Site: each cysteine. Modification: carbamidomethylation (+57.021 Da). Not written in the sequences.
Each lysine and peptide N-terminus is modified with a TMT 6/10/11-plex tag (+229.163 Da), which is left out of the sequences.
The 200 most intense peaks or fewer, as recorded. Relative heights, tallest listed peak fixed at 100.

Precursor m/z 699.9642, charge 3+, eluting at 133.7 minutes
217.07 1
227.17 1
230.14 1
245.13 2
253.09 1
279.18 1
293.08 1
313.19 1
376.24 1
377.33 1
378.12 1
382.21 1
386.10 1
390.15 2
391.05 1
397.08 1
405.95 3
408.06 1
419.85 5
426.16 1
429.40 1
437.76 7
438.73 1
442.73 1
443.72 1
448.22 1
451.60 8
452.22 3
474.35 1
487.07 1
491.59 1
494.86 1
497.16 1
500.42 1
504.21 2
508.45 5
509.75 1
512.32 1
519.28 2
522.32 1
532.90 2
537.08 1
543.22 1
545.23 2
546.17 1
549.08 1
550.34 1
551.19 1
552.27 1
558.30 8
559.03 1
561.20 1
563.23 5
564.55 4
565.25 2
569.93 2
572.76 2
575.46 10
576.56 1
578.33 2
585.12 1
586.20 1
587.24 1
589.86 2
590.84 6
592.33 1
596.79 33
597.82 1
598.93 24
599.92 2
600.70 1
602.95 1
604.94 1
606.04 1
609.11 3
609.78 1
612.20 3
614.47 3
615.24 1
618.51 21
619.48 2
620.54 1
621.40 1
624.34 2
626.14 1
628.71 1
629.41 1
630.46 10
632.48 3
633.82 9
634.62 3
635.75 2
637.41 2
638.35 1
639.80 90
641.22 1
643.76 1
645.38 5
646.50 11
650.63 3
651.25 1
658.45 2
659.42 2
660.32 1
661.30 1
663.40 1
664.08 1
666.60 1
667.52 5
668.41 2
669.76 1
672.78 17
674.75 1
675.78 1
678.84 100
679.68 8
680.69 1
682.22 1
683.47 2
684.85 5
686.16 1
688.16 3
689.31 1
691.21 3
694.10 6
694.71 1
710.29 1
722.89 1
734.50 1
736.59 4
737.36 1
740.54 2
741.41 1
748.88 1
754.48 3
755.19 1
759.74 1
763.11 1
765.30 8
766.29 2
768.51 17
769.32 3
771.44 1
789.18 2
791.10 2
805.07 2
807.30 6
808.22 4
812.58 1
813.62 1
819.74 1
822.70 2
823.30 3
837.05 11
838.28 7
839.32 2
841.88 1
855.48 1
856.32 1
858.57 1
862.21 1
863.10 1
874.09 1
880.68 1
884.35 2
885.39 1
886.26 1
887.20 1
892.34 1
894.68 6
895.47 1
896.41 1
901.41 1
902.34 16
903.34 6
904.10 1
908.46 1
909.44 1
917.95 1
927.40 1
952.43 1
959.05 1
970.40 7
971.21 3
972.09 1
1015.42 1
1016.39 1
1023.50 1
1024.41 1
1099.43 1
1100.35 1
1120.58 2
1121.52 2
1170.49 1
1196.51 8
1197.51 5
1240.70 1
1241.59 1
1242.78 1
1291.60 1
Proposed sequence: M[+15.9949]WSDHPEYPFHDEY (98%)
Intensity explained: 38%
Source protein: Aldo-keto reductase family 1 member D1 (Akr1d1, P31210)
Protein's organism: Rattus norvegicus
Specificity: one end was not made by the enzyme
Stretches of unproven order: M1-D4, P6-E7, P9-H11
Labelled peaks:
807.30: y6+
970.40: y7+
1196.51: y9+
598.93: y9++
765.30: b4+
902.34: b5+
451.60: b5++
646.50: b8++
837.05: b11++
596.79: b12+++
639.80: b13+++
884.35: b5-H2O+
633.82: b13-H2O+++
768.51: b10++ or y12++
766.29: b4+ isotope
808.22: y6+ isotope
885.39: b5-H2O+ isotope
903.34: b5+ isotope
971.21: y7+ isotope
1197.51: y9+ isotope

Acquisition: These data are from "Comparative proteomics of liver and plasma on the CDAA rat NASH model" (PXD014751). The sample originates from Rattus norvegicus. Sample conditions: strain: Han Wistar (RjHan:WI); time: 12 weeks on diet; diet: CDAA and CSAA animals mixed in one TMT plex. The peptides result from digestion with trypsin. How were the spectra acquired? On Orbitrap Fusion Lumos, using CID. Expect fragment mass errors of up to 0.5 m/z.